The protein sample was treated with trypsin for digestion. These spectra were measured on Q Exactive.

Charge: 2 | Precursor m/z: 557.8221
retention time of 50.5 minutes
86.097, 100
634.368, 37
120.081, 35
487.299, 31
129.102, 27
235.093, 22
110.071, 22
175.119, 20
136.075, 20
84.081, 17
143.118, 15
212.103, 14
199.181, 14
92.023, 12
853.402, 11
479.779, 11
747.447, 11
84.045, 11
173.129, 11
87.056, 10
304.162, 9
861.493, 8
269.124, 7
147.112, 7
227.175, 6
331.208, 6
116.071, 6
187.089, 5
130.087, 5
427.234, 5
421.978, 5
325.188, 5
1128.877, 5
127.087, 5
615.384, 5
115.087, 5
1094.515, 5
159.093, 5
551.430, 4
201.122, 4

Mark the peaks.
175.119 y1 +R | 331.208 y3 +VG | 487.299 y5 +GV | 634.368 y6 +F | 747.447 y7 +L | 861.493 y8 +N | 479.779 y9 2+ +P | 129.102 a2 | 212.103 internal PN | 269.124 internal GPN | 325.188 internal PNL | 86.097 imm(L/I) | 87.056 imm(N) | 120.081 imm(F)

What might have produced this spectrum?
VGPNLFGVVGR 99%